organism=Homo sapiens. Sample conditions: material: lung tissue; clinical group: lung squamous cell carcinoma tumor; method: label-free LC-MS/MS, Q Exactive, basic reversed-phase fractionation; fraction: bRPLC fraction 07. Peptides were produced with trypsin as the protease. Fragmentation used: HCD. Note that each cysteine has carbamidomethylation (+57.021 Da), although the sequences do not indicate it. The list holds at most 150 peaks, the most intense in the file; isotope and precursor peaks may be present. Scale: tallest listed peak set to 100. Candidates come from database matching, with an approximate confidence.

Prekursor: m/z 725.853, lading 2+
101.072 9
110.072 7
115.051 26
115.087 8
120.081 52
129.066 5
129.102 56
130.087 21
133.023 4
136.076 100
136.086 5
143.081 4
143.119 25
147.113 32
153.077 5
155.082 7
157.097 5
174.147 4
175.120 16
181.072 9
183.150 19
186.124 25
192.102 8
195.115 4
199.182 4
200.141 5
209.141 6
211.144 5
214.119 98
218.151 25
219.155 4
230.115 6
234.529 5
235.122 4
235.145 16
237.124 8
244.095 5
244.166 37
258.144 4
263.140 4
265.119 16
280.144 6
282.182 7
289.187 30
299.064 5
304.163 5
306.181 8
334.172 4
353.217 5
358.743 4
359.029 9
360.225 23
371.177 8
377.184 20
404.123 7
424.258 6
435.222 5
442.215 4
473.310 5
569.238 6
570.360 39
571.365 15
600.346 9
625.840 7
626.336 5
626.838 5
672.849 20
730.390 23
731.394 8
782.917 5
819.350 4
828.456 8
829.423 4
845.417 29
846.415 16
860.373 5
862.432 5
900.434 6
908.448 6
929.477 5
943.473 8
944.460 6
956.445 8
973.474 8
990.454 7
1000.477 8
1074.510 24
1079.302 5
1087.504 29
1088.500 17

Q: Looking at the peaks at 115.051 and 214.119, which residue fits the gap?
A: A gap of 99.068 fits valine (V), residue mass 99.068.

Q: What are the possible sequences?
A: [Carbamyl]-AVYTQDCPLAAAK
Match confidence: 99%

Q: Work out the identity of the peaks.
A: immonium Y (136.076) | b2+ (214.119) | y1-H2O+ (129.102) | y6+ (570.360) | y1+ (147.113) | y3+ (289.187) | y8+ (845.417) | b1+ (115.051) | y2+ (218.151) | a2+ (186.124) | y10+ (1074.510) | y7+ (730.390) | y4+ (360.225) | y1-NH3+ (130.087) | b3+ (377.184) | PL-CO internal (183.150) | VY-CO internal (235.145) | y8+ M+1 (846.415) | YT internal (265.119) | y6+ M+1 (571.365) | immonium Q (101.072) | y9-NH3+ (956.445) | YT-CO internal (237.124) | y9+ (973.474) | AA-CO internal (115.087) | y7+ M+1 (731.394) | CPL internal (371.177) | PLA internal (282.182) | QDC internal (404.123) | TQ internal (230.115) | PLAAA internal (424.258) | PLAA internal (353.217) | QD internal (244.095) | PL internal (211.144) | y5+ (473.310) | y2-H2O+ (200.141) | AA internal (143.081) | y2+ M+1 (219.155) | VY internal (263.140)